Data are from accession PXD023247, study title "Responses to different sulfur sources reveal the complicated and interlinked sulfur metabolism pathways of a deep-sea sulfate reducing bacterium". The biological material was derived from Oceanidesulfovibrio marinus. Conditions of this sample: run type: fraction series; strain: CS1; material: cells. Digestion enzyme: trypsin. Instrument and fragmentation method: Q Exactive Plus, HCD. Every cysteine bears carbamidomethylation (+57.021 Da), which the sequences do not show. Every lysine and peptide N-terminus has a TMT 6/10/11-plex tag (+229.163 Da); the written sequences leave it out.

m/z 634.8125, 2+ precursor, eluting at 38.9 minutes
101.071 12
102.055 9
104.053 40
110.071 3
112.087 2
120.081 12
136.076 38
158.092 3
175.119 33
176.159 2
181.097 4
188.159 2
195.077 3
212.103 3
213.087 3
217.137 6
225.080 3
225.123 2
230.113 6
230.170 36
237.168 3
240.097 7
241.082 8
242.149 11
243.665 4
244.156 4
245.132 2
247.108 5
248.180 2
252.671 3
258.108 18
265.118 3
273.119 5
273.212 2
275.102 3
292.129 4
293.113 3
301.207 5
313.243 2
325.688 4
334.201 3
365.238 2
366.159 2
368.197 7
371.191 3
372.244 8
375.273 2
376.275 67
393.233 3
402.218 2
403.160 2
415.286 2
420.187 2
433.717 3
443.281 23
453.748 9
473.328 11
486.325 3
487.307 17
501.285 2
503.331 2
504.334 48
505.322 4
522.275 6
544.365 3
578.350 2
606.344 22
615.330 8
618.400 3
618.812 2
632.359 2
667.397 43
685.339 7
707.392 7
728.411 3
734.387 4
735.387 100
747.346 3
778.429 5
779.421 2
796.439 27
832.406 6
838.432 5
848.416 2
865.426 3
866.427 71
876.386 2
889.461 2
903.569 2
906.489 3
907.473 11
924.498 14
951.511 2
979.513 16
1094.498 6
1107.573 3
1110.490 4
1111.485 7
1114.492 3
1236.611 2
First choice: YEYFFDR 0.90
Chemical formula: C59[13C]4H82N11[15N]O16 | Monoisotopic mass: 1267.6076 Da | Precursor error: +2.2 ppm | Backbone bonds with an ion: 5 of 6 | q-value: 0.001
Explained peaks: [(136.076, "imm Y"), (230.170, "whole tag"), (175.119, "y(1)"), (120.081, "imm F"), (102.055, "imm E"), (685.339, "b(3)"), (1094.498, "b(6)"), (522.275, "b(2)"), (832.406, "b(4)"), (273.119, "y(2)-NH3"), (747.346, "y(5)"), (158.092, "y(1)-NH3"), (393.233, "b(1)"), (365.238, "a(1)"), (420.187, "y(3)-NH3"), (112.087, "imm R-NH3"), (876.386, "y(6)")]
Further peaks fit a co-eluting peptide: AAAYEMIQEYQK [z=3] - b(2) 372.244, y(1) 376.275, b(3) 443.281, y(2) 504.334, b(4) 606.344, y(3) 667.397, b(5) 735.387, y(4) 796.439, b(6) 866.427, y(5) 924.498, b(7) 979.513, b(8) 1107.573, b(9) 1236.611